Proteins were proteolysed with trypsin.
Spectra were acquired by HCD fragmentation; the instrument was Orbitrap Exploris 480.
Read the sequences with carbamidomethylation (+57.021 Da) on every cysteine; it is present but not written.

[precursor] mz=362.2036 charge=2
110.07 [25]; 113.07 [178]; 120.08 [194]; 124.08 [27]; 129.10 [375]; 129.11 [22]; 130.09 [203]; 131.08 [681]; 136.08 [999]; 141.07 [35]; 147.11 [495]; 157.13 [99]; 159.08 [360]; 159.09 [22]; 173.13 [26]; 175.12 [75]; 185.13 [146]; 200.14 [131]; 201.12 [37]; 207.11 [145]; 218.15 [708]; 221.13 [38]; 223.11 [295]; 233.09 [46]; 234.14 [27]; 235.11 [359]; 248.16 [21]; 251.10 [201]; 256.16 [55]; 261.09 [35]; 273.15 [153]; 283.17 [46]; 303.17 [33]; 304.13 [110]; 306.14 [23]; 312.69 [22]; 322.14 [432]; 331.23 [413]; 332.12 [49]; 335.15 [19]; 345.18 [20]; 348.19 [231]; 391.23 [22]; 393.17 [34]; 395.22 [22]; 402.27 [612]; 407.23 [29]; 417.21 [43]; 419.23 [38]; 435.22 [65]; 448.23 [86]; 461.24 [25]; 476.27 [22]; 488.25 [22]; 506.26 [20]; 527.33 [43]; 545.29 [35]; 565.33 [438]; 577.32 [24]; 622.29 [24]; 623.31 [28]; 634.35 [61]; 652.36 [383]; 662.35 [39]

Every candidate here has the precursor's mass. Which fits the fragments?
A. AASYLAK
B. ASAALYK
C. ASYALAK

Answer: C (ASYALAK). The b and y ion matches total 6 for A, 5 for B and 11 for C.

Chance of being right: 99%
Assigned peaks: y1-H2O 129.10 | y1-NH3 130.09 | a2 131.08 | immonium Y 136.08 | b2-H2O 141.07 | y1 147.11 | AL-CO internal 157.13 | b2 159.08 | AL internal 185.13 | y2-H2O 200.14 | y2-NH3 201.12 | YA-CO internal 207.11 | y2 218.15 | SY-CO internal 223.11 | SY-H2O internal 233.09 | YA internal 235.11 | SY internal 251.10 | ALA internal 256.16 | y5++ 283.17 | b3-H2O 304.13 | b3 322.14 | y3 331.23 | YAL internal 348.19 | b4 393.17 | y4 402.27 | YALA internal 419.23 | SYAL internal 435.22 | b5-H2O 488.25 | b5 506.26 | y5 565.33 | y6-H2O 634.35 | y6 652.36